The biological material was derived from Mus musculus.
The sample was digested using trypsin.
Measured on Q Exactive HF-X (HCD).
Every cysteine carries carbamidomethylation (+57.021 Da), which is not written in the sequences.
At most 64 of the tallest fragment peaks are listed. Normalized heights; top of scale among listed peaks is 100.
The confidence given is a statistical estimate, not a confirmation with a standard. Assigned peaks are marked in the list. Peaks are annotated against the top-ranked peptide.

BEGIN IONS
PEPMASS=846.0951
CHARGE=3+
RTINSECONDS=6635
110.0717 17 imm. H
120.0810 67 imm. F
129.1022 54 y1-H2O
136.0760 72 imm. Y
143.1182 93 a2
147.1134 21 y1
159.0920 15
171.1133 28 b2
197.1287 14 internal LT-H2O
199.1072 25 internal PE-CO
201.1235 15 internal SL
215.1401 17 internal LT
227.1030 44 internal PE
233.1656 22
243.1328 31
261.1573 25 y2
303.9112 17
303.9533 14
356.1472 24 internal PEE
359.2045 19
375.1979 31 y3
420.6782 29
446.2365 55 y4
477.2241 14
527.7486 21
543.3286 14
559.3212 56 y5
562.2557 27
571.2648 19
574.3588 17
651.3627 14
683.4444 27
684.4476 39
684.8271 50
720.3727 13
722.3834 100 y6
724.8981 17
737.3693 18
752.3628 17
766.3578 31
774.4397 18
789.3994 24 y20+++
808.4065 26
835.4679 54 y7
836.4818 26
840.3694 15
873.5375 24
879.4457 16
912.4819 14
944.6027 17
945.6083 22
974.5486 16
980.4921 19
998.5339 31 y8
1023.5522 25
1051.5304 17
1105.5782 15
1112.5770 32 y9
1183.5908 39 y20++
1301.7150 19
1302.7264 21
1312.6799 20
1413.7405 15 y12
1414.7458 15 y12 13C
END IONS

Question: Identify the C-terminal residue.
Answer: Lysine, K.

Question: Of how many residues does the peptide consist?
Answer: Residues: 22.

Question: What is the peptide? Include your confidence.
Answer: GLPEEAFEHLTSLNYLYLANNK
ID confidence: 0.99